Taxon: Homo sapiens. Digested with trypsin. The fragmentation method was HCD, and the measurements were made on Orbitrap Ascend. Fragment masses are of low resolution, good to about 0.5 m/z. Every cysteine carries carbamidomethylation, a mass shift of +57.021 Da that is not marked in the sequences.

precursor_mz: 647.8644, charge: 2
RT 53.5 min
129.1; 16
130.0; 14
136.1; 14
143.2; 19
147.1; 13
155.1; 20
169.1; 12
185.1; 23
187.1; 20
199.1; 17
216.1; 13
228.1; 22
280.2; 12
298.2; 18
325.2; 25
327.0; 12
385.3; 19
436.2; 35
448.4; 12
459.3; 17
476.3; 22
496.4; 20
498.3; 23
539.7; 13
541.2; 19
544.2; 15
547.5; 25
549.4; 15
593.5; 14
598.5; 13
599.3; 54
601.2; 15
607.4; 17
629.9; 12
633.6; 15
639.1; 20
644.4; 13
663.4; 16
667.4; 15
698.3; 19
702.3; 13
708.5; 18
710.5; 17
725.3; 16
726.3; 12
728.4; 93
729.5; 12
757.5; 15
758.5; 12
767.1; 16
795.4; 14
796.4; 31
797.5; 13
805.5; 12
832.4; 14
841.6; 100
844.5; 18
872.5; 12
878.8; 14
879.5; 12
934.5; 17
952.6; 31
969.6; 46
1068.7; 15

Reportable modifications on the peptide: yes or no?
Yes. To be listed: a heavy SILAC label on R11.

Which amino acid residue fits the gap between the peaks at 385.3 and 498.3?
Subtraction gives 113.0, which matches the residue mass of leucine or isoleucine (L/I) (113.1).

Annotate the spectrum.
185.1 y1+ | 385.3 y3+ | 498.3 y4+ | 599.3 y5+ | 728.4 y6+ | 841.6 y7+ | 969.6 y8+ | 1068.7 y9+ | 952.6 y8-NH3+ | 436.2 b4-H2O+ | 549.4 b5-H2O+ | 199.1 a2+ | 298.2 a3+ or y2+ | 639.1 precursor-H2O++ | 729.5 y6+ isotope

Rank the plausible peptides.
{"EPVQLETLSIR(+10.01)": "firm"}

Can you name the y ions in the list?
y1, y3, y4, y5, y6, y7, y8 and y9.

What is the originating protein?
Small nuclear ribonucleoprotein Sm D1 (SNRPD1, P62314), residues 51 to 61.